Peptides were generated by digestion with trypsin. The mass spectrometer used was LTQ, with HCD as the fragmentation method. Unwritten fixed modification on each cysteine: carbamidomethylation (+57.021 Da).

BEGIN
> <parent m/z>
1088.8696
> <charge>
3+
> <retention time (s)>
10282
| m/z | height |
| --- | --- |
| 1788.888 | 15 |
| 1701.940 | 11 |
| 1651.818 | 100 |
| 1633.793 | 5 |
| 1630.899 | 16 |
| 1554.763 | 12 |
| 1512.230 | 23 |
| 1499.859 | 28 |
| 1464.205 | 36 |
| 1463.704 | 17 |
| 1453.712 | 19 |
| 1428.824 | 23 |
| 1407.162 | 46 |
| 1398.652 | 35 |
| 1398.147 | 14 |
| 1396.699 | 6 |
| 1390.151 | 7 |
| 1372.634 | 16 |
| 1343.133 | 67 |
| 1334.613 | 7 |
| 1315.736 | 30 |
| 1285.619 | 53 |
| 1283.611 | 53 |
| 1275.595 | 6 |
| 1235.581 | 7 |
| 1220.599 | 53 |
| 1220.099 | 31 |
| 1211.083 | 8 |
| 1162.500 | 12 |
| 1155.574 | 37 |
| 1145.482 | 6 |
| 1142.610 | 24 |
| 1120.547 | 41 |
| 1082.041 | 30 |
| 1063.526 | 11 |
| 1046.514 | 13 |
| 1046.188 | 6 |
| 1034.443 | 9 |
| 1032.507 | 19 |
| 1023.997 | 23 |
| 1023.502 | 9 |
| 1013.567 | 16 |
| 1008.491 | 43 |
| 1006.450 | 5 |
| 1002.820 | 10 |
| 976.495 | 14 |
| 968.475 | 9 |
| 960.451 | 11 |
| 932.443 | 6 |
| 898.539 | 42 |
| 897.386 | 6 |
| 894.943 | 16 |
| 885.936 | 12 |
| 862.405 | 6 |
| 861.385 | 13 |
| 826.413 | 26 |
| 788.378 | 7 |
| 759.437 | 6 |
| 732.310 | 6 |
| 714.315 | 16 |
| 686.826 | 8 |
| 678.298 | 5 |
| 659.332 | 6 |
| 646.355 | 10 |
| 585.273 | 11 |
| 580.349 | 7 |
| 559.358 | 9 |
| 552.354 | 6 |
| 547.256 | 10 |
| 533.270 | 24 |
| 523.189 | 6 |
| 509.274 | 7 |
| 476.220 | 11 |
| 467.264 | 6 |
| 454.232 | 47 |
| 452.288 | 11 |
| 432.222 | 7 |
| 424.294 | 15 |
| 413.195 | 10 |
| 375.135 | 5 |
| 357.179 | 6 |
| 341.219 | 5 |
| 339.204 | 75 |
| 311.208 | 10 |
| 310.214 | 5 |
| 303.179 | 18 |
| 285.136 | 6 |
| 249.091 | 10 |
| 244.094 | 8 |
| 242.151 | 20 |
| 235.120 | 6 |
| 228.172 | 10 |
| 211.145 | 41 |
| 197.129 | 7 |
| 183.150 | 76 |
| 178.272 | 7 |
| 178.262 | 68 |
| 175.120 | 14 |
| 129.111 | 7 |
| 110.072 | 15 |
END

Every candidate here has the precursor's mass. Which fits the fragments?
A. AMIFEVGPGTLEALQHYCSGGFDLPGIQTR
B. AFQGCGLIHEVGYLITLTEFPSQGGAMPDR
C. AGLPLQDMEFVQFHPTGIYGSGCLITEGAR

C, i.e. AGLPLQDMEFVQFHPTGIYGSGCLITEGAR. How many b and y ions match? 1 for A, 1 for B and 31 for C.

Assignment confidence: confident, 99%
Fragment matches: immonium H at 110.072; y1 at 175.120; LP-CO internal at 183.150; LP internal at 211.145; HP internal at 235.120; b3 at 242.151; QD internal at 244.094; FH internal at 285.136; y3 at 303.179; a4 at 311.208; b4 at 339.204; LQD internal at 357.179; QDM internal at 375.135; QFH internal at 413.195; a5 at 424.294; y4 at 432.222; b5 at 452.288; PLQD internal at 454.232; DMEF internal at 523.189; y5 at 533.270; a6 at 552.354; b6 at 580.349; PLQDM internal at 585.273; y6 at 646.355; PLQDME internal at 714.315; y7 at 759.437; b8 at 826.413; y17-H2O++ at 885.936; y17++ at 894.943; y18++ at 968.475; y9 at 976.495; y27+++ at 1008.491; y19-H2O++ at 1023.502; y19-NH3++ at 1023.997; y19++ at 1032.507; y28+++ at 1046.188; y28+++ isotope at 1046.514; y10 at 1063.526; y20++ at 1082.041; y11 at 1120.547; y21++ at 1155.574; y22-H2O++ at 1211.083; y22++ at 1220.099; y22++ isotope at 1220.599; y12 at 1283.611; y23++ at 1285.619; y24-NH3++ at 1334.613; y24++ at 1343.133; y13 at 1396.699; y25-H2O++ at 1398.147; y25-NH3++ at 1398.652; y25++ at 1407.162; y14 at 1453.712; y26++ at 1463.704; y26++ isotope at 1464.205; y27++ at 1512.230; y15 at 1554.763; y16 at 1651.818; y17 at 1788.888